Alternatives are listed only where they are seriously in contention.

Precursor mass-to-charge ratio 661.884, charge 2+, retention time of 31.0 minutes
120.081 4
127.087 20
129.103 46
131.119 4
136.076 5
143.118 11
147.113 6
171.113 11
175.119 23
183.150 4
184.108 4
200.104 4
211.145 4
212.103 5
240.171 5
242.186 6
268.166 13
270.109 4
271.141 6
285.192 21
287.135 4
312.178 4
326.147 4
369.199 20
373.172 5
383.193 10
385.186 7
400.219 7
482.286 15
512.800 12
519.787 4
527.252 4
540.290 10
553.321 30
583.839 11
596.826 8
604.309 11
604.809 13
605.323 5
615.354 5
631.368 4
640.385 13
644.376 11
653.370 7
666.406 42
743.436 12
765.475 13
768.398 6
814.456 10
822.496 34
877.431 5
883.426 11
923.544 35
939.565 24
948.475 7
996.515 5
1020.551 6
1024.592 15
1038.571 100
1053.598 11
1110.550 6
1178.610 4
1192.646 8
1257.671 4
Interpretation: IK[+43.0058]DTGVIALGHR, probability 70%; or [+43.0058]-IKDTGVIALGHR, probability 15%
The doubt is over which residue is modified.
Measured neutral mass: 1321.753 Da
What each peak is under the best match: [(143.118, "int. LG-CO"), (171.113, "int. LG"), (175.119, "y1"), (268.166, "b2-NH3"), (285.192, "b2"), (287.135, "int. K[+43.0058]D"), (312.178, "y2"), (369.199, "y3"), (373.172, "int. DTGV"), (383.193, "b3-NH3"), (400.219, "b3"), (482.286, "y4"), (519.787, "y10^2"), (553.321, "y5"), (596.826, "y11-NH3^2"), (653.370, "p-NH3^2"), (666.406, "y6"), (765.475, "y7"), (822.496, "y8"), (923.544, "y9"), (1020.551, "y10-H2O"), (1038.571, "y10"), (1192.646, "y11-NH3")]

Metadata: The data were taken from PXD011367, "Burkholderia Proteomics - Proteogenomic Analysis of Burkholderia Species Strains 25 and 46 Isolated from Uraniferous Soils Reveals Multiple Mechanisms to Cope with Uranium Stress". The sample comes from Burkholderia sp. H5.7(2011). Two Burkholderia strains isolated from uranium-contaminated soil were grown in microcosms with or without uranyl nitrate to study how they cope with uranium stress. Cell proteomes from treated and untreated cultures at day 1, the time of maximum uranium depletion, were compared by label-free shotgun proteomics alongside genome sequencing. Conditions of this sample: strain: SRS-46; genome: SAMN08567954; material: cells; treatment: uranyl nitrate; dose: 1000 µM uranium; time: 1 day; medium: 4 M medium with 0.04% yeast extract. The digest was prepared with trypsin. The instrument in this experiment was Q Exactive.